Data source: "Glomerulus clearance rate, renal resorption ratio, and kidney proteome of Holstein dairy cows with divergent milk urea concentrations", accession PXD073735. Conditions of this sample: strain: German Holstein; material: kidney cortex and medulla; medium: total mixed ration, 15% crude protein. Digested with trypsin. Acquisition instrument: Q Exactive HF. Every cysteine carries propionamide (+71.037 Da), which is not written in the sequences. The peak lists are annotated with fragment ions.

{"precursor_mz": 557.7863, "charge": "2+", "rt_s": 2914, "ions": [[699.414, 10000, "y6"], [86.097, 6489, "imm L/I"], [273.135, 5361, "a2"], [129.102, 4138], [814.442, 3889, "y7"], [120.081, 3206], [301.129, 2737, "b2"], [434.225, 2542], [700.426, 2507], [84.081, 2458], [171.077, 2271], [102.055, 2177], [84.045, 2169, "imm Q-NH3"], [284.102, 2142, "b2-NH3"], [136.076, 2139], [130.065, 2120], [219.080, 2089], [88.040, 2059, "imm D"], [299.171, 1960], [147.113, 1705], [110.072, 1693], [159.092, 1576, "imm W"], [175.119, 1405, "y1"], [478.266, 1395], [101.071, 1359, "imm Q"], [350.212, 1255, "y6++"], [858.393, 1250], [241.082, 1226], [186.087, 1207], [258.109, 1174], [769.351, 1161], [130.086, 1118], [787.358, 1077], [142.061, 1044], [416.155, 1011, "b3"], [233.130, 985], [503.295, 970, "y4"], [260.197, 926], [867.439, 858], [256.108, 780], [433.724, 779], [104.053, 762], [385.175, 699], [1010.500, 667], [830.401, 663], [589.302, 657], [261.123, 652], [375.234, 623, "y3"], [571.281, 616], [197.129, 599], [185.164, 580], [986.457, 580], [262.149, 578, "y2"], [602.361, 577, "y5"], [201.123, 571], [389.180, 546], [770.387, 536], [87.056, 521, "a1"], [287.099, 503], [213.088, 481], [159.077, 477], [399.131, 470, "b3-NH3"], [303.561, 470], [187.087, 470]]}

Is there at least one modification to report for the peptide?
The answer is no.

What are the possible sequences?
* NWDPVQLSR (confidence 99%)